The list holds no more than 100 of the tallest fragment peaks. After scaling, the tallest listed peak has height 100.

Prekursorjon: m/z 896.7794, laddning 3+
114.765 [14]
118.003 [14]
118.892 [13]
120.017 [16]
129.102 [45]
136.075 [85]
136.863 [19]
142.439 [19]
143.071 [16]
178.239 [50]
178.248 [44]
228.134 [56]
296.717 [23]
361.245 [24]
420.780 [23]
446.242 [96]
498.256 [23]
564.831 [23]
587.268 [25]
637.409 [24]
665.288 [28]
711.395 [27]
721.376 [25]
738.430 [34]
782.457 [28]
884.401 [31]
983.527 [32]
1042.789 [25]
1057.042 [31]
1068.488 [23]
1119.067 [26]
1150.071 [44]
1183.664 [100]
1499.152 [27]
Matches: {"GGIYGEM(ox)GYVYNGKPVYLHKPMAK": "30%", "GGLYGEM(ox)GYVYNGKPVYLHKPMAK": "30%"}
Peak identities (best match): 129.10 = y1-H2O; 136.08 = immonium Y; 228.13 = b3; 446.24 = y4; 711.40 = y6; 738.43 = int PVYLHK; 1183.66 = y10

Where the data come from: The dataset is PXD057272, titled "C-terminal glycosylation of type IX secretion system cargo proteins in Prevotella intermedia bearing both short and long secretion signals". Sample: Prevotella intermedia ATCC 25611 = DSM 20706. Experimental condition: strain: ATCC 25611; medium: brain-heart infusion and tryptic soy broth with hemin, vitamin K and cysteine; time: 24 h growth. The digesting enzyme was trypsin. Precursors were fragmented using HCD; instrument: Orbitrap Fusion Lumos.